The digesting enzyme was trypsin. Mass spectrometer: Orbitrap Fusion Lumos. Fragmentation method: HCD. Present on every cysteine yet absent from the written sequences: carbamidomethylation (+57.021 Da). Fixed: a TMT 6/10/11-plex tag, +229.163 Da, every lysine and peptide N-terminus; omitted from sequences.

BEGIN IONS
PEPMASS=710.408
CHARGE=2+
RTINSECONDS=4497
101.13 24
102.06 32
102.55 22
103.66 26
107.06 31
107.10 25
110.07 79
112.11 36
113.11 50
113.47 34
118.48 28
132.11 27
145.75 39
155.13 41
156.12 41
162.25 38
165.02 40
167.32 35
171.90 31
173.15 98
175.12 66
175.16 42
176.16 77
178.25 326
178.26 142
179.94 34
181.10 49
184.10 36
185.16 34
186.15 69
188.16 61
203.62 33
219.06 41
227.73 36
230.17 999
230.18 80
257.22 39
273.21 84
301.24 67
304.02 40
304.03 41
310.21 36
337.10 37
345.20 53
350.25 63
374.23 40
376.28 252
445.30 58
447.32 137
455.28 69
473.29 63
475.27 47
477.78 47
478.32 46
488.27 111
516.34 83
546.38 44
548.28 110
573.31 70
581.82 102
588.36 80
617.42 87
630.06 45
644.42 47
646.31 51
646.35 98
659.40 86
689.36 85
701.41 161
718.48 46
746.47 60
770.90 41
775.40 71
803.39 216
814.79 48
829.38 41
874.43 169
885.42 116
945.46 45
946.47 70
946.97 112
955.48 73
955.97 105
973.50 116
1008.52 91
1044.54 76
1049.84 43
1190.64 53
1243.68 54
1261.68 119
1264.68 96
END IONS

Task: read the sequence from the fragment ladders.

At charge 2+, a precursor m/z of 710.408 gives a neutral mass of 1418.801 Da.

The y ladder begins at 19.018 (water plus a proton) and is read from the C-terminus:
y1 376.28: +357.26 = K(+229.16)
y2 447.32: +71.04 = A
y3 546.38: +99.06 = V
y4 617.42: +71.04 = A
y5 746.47: +129.05 = E
Subtract the last y ion from the whole peptide (MH+): 673.34 = an unassigned stretch

The b series goes from the N-terminus, and its starting value is a proton (1.007):
b2 374.23: +373.22 = a mass that would fit G + S, after taking off the terminal +229.16
b3 488.27: +114.04 = N
b5 803.39: +315.12 = a mass that would fit E + W
b6 874.43: +71.04 = A
b7 973.50: +99.07 = V
b8 1044.54: +71.04 = A
End of the b ladder to MH+ - H2O: 357.26 = K(+229.16)

b 488.27 plus y 746.47 differs from the neutral mass plus two protons by 186.08 = W

Reading, N- to C-terminus: <373.22>NWEAVAK (unresolved stretches are given as masses).

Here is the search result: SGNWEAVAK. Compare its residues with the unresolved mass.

373.22 = [TMT6plex]-SG (calculated 373.216)
Calculated mass 1418.792 Da; observed 1418.801 Da.

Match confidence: 0.99
Annotation: 102.06: imm. E | 230.17: intact tag | 374.23: b2 | 376.28: y1 | 447.32: y2 | 488.27: b3 | 546.38: y3 | 617.42: y4 | 701.41: p-H2O 2+ | 746.47: y5 | 775.40: a5 | 803.39: b5 | 874.43: b6 | 973.50: b7 | 1044.54: b8